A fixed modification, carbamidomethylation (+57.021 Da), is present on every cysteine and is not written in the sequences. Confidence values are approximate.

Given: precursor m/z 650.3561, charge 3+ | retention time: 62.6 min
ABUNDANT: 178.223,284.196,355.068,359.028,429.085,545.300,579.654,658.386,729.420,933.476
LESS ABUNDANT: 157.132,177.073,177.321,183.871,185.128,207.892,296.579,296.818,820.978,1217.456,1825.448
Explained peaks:
933.476	y8
545.300	y4
284.196	b3
729.420	y6
658.386	y5
157.132	a2
185.128	b2
Peptide call: ALVIGTGFSGLGM(+15.99)AIELQR (confidence 0.90)
Elemental formula: C86H145N23O26S
Calculated mass: 1948.0452 Da
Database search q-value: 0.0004
Measured neutral mass: 1948.046 Da
Order not shown by the fragments: A1-L2, I4-L11, G12-M13, E16-R19

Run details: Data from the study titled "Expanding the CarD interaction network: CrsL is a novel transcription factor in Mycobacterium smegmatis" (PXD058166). This one is from Mycolicibacterium smegmatis. Sample conditions: material: cells; genotype: wild type (untagged); time: stationary phase (24 h); medium: Middlebrook 7H9 with 0.2% glycerol and 0.05% Tween 80; extract: anti-FLAG immunoprecipitation eluate. Digest: trypsin. Measured on Orbitrap Fusion Lumos (HCD).